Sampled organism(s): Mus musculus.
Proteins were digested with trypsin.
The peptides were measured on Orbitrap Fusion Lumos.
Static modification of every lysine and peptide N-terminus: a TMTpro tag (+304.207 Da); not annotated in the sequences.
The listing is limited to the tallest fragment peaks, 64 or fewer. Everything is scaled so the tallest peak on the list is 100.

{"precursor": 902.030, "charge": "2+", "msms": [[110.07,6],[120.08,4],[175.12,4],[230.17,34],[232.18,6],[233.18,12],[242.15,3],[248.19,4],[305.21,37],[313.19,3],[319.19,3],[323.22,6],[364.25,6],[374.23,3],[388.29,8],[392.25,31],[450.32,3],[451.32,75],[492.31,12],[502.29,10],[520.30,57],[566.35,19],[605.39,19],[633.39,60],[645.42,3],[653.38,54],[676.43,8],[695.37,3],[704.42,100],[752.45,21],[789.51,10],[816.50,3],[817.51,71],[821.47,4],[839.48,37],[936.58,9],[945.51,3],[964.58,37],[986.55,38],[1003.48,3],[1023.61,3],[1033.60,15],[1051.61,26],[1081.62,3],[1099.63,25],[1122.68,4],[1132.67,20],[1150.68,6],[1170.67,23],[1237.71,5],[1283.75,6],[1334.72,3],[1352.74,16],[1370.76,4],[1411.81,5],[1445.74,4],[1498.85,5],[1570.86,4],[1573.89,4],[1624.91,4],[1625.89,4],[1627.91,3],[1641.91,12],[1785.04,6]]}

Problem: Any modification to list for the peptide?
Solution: No, there is none to report.

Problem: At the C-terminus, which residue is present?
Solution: K (lysine).

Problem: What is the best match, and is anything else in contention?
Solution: SQLALFSVSDK (almost certain, 99%)

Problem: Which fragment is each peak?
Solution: y1 451.32, y2 566.35, y3 653.38, y4 752.45, y5 839.48, y6 986.55, y7 1099.63, y8 1170.67, y9 1283.75, y10 1411.81, b1 392.25, b2 520.30, b3 633.39, b4 704.42, b5 817.51, b6 964.58, b7 1051.61, b8 1150.68, b9 1237.71, b10 1352.74, y5-H2O 821.47, y7-H2O 1081.62, b2-H2O 502.29, b7-H2O 1033.60, b8-H2O 1132.67, b10-H2O 1334.72, a1 364.25, a2 492.31, a3 605.39, a4 676.43, a5 789.51, a6 936.58, a7 1023.61, a8 1122.68, internal QL 242.15, internal QLA 313.19, imm. F 120.08, whole tag 305.21

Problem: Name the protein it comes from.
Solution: Bifunctional purine biosynthesis protein ATIC (Atic, Q9CWJ9), residues 4 to 14.